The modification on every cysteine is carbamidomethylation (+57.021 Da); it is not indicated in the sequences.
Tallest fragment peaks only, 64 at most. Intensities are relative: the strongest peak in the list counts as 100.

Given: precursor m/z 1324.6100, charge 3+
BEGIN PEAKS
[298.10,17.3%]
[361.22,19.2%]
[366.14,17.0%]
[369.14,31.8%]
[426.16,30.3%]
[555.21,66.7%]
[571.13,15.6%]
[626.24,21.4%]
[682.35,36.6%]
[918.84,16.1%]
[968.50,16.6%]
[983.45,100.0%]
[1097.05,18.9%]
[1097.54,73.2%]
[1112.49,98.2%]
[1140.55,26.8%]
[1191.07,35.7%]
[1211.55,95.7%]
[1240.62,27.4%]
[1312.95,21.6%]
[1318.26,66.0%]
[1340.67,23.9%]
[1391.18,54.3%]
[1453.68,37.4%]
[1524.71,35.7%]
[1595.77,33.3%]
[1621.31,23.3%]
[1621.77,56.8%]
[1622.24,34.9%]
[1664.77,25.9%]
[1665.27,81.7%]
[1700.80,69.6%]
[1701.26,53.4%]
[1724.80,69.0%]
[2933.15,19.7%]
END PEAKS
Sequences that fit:
* QQEGEASSQDMTAQ(deam)VTSPSGKVEAAEIVEGEDSAYSVR (80%)
* QQEGEASSQDMTAQVTSPSGKVEAAEIVEGEDSAYSVR selected as M+1 (5%)
Protein match: Filamin-C (FLNC, Q14315)
Location: 2240-2277
Measured neutral mass: 3970.808 Da
Assignments, taking the likeliest candidate:
ion	m/z
y3	361.22
b3-NH3	369.14
b4-NH3	426.16
b5-NH3	555.21
b6-NH3	626.24
y6	682.35
y9	983.45
y21++	1097.05
y10	1112.49
y22++	1140.55
y23++	1191.07
y11	1211.55
y24++	1240.62
y26++	1340.67
y27++	1391.18
y13	1453.68
y14	1524.71
y15	1595.77
y31++	1621.77
y32++	1665.27
y33++	1700.80
y16	1724.80

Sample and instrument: The sample comes from Homo sapiens. Recorded for this sample: material: saphenous vein tissue; clinical group: varicose vein; extract: 4 M guanidine hydrochloride extract. Proteins were cut into peptides with trypsin. Peptides were fragmented with HCD.